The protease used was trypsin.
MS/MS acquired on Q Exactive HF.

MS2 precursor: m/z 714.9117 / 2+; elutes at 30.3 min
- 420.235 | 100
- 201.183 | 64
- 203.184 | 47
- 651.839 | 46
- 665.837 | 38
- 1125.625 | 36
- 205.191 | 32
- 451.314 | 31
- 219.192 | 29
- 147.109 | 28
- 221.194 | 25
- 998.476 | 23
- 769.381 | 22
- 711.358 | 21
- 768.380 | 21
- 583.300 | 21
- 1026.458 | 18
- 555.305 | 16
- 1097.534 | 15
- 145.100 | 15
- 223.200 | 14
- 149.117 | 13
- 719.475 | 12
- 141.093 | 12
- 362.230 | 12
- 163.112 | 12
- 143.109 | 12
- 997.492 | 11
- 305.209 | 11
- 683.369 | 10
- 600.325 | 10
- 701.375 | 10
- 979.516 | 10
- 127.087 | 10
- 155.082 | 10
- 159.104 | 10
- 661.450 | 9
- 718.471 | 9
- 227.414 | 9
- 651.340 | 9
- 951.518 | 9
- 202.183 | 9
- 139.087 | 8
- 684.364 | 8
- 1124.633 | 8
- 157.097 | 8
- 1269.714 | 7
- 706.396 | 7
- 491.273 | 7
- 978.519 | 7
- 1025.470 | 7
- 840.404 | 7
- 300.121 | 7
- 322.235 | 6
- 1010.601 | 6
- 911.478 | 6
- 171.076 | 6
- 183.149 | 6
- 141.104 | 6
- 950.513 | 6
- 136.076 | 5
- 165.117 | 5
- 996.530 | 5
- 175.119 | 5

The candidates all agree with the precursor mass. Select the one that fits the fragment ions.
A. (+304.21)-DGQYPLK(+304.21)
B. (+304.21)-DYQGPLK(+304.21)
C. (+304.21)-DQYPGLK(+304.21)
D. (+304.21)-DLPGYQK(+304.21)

Best fit: B
b and y ions with a match: 5 for A, 8 for B, 5 for C and 3 for D.

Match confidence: 0.95
Assigned peaks: {"imm Y": 136.076, "cleaved tag": 305.209, "b(1)": 420.235, "y(1)": 451.314, "a(2)": 555.305, "b(2)": 583.300, "y(3)": 661.450, "a(3)": 683.369, "prec-NH3++": 706.396, "b(3)": 711.358, "y(4)": 718.471, "b(4)": 768.380, "a(6)": 950.513, "b(6)": 978.519}